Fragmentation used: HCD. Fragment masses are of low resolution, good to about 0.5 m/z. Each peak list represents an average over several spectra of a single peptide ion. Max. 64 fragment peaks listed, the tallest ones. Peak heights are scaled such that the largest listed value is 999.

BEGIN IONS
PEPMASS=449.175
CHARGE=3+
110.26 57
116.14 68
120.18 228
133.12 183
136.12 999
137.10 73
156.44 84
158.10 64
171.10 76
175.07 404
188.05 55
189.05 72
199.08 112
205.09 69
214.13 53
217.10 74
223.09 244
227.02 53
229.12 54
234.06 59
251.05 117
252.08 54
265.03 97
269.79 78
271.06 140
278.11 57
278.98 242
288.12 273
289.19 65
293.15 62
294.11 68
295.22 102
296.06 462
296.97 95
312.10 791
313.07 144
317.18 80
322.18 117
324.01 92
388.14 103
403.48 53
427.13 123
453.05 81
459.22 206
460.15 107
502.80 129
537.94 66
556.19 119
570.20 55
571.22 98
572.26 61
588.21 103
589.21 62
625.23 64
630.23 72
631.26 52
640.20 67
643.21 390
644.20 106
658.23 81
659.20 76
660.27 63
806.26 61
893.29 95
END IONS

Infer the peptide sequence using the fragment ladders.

The precursor ion at m/z 449.175 carries charge 3+, so its neutral mass is 1344.503 Da.

Take water plus a proton (19.018) as the start and read the y series from the C-terminus:
y1 175.07: +156.05 = R
y2 312.10: +137.03 = H
y3 427.13: +115.03 = D
y4 556.19: +129.06 = E
y5 643.21: +87.02 = S
y6 806.26: +163.05 = Y
y7 893.29: +87.03 = S
From the last y ion to the whole peptide (MH+): 452.22 = a gap, not read here

Beginning at a proton (1.007), read the b ions from the N-terminus:
b2 324.01: +323.00 = a gap that may be H + W (this step gives no order)
b3 453.05: +129.04 = E

So far the sequence reads [323.00]ESYSEDHR, with masses in place of the unread parts.

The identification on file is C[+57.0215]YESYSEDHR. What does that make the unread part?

- C[+57.0215]Y: calculated 323.094, observed 323.00
The whole peptide comes to 1344.504 Da, against 1344.503 measured.

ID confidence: 0.99
Interpreted peaks:
136.12,immonium Y
312.10,y(2)
296.06,a(2)
175.07,y(1)
643.21,y(5)
502.80,y(8)-H2O++
427.13,y(3)
556.19,y(4)
322.18,y(5)++
644.20,y(5) isotope
893.29,y(7)
324.01,b(2)
156.44,y(2)++
453.05,b(3)
294.11,y(2)-H2O
625.23,y(5)-H2O
158.10,y(1)-NH3
806.26,y(6)
214.13,y(3)++